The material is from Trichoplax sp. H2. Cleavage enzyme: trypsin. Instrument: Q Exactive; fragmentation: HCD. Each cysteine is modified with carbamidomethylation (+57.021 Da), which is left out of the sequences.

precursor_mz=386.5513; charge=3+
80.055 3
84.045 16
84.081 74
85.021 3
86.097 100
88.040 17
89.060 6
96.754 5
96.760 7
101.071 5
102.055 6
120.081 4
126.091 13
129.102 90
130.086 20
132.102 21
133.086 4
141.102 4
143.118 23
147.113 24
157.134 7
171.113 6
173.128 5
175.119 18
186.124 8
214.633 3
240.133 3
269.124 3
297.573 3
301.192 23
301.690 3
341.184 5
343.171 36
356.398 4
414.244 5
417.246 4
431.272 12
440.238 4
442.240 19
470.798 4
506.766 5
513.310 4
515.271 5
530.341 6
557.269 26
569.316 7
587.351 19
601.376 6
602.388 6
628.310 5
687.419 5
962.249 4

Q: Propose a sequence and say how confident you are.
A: RGEVDAVRQK, 0.99

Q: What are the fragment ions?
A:
147.113	y1
431.272	y3
530.341	y4
601.376	y5
301.192	y5²⁺
343.171	b3
442.240	b4
557.269	b5
628.310	b6
129.102	y1-H2O
130.086	y1-NH3
414.244	y3-NH3
513.310	y4-NH3
84.045	immonium E-H2O
84.081	immonium K-NH3
88.040	immonium D
101.071	immonium Q
102.055	immonium E

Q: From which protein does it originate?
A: Uncharacterized protein (TRIADDRAFT_21132, B3RNY6, Trichoplax adhaerens), residues 95 to 104.

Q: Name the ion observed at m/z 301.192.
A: It is y5²⁺ at m/z 301.192: the last 5 residues (AVRQK), charge 2+.

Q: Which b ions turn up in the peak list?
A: b3, b4, b5 and b6.